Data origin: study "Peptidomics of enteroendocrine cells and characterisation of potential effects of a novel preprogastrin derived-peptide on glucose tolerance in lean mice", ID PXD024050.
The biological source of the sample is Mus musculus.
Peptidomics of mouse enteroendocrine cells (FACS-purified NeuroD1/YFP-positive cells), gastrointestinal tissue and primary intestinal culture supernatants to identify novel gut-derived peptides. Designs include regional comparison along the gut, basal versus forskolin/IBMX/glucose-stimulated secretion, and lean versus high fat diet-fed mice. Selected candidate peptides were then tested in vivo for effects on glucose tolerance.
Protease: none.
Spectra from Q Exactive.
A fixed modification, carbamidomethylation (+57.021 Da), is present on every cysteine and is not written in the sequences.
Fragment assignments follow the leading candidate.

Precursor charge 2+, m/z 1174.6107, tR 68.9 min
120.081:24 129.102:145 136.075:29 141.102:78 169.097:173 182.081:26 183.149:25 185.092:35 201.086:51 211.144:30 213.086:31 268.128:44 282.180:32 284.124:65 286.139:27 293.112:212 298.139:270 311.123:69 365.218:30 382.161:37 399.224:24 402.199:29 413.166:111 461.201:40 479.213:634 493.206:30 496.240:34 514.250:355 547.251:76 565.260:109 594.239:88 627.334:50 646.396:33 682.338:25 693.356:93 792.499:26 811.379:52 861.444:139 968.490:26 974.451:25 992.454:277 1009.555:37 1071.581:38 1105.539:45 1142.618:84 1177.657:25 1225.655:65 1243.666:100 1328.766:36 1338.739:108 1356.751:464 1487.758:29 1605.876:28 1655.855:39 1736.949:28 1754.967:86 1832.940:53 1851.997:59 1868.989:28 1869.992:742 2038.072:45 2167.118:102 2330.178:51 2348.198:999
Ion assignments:
imm(Y) 136.075
int(PA-CO) 141.102
int(PA) 169.097
y1 182.081
int(PL-CO) 183.149
int(PS) 185.092
int(AE) 201.086
int(PL) 211.144
int(DP) 213.086
int(PST-H2O) 268.128
int(APL) 282.180
int(DPA) 284.124
int(PST) 286.139
y2-H2O 293.112
int(PAE) 298.139
y2 311.123
y3 382.161
int(TLPS) 399.224
b4 402.199
int(DPAE) 413.166
y4-H2O 461.201
y4 479.213
int(PSTLD) 514.250
b5-H2O 547.251
b5 565.260
y5 594.239
b6 693.356
b8 861.444
y9-H2O 974.451
y9 992.454
b10 1071.581
y10 1105.539
b11 1142.618
b12-H2O 1225.655
b12 1243.666
b13-H2O 1338.739
b13 1356.751
y14 1487.758
y16 1655.855
b17-H2O 1736.949
b17 1754.967
b18-H2O 1851.997
b18 1869.992
b20 2038.072
b21 2167.118
parent 2348.198
ID: [Acetyl]-SGSKYKPAPLATLPSTLDPAEY (0.98)
Mods: acetylation on the N-terminus | Formula: C107H166N24O35 | Explained intensity: 90% | Backbone bonds with an ion: 13 of 21 | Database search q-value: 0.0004 | Protein match: NADH dehydrogenase [ubiquinone] 1 beta subcomplex subunit 4 (Ndufb4, Q9CQC7) | Taxon: Mus musculus